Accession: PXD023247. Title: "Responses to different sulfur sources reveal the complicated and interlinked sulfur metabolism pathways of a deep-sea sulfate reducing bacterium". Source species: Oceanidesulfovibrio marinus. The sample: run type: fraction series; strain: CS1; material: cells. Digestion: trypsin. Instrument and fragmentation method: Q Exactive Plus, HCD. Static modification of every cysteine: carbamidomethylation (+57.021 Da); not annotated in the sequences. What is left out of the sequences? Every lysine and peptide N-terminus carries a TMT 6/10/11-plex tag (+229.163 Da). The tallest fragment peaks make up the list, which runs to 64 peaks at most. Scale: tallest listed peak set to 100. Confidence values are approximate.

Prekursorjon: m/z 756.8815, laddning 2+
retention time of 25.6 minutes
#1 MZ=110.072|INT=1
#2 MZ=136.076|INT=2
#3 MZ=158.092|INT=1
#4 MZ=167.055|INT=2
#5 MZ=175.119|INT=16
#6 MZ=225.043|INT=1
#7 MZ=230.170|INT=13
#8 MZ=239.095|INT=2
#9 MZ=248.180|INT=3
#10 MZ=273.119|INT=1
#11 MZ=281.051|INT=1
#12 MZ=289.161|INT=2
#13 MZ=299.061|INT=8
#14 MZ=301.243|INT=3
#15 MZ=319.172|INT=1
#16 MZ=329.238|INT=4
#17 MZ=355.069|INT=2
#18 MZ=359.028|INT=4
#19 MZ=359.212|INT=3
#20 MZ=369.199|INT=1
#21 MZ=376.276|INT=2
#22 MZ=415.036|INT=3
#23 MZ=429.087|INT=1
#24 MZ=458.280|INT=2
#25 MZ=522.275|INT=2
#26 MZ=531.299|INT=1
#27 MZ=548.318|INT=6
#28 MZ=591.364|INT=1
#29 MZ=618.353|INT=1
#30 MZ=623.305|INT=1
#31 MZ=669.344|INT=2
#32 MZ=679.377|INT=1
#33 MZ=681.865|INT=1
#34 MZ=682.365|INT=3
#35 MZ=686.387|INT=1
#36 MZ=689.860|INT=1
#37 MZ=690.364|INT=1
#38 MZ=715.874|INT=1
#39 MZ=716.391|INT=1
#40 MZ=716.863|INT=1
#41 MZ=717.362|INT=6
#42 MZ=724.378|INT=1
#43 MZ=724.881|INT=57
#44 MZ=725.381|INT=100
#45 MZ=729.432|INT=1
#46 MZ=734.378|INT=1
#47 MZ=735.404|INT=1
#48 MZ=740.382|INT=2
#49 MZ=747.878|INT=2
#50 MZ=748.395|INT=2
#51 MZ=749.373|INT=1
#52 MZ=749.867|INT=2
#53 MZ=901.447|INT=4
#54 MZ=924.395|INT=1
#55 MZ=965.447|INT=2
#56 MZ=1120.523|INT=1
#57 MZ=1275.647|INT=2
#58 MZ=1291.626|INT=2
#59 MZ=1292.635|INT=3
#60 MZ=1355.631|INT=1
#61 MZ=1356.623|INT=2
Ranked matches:
#1 VEGSSM[Oxidation]EPYIR	0.90
Mods: oxidation on M6 | Formula: C62[13C]4H106N15[15N]O22S | Calculated monoisotopic mass: 1511.7493 Da | Intensity explained: 70% | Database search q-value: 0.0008 | Source protein: Helix-turn-helix transcriptional regulator (DQK91_01655, A0A6P1ZLK0) | Position in protein: 144-154 | Species: Oceanidesulfovibrio marinus | Measured neutral mass: 1511.748 Da | Residues whose order the peaks leave open: G3-E7, P8-I10
Assignments: {"prec-CH4SO^2+ 13C": 725.381, "prec-CH4SO^2+": 724.881, "y1": 175.119, "intact tag": 230.170, "y4": 548.318, "b1": 329.238, "b7-CH4SO": 901.447, "a1": 301.243, "b2": 458.280, "b7": 965.447, "Imm-Y": 136.076, "prec-H2O^2+": 747.878, "y10-CH4SO": 1120.523, "y1-NH3": 158.092}